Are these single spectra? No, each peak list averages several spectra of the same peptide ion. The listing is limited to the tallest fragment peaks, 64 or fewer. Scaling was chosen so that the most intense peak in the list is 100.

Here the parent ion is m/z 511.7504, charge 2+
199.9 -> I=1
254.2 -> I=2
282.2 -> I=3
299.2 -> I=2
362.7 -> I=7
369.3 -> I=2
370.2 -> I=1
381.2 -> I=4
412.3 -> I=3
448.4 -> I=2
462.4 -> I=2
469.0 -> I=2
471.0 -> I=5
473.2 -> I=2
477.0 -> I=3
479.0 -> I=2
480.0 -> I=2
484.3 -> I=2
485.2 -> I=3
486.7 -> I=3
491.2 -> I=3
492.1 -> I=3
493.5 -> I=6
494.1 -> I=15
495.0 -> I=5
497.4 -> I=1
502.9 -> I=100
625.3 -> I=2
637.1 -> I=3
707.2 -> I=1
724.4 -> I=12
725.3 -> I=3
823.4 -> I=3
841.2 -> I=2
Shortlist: {"QAVSQQSM(ox)K": "near certain, 99%"}
Molecular formula: C40H71N13O16S
Cleavages seen: 3 of 8
Species: Schizosaccharomyces pombe
Order taken from the database: Q1-A2, S4-Q6, S7-K9
Interpreted peaks: 502.9 precursor-18^2+, 724.4 y_6, 362.7 y_6^2+, 381.2 y_3, 412.3 y_7^2+, 725.3 y_6 M+1, 491.2 y_4-18, 823.4 y_7, 282.2 b_3-17, 299.2 b_3

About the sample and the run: The sample material stems from Schizosaccharomyces pombe. These are CID spectra. Fragment masses are of low resolution, good to about 0.5 m/z.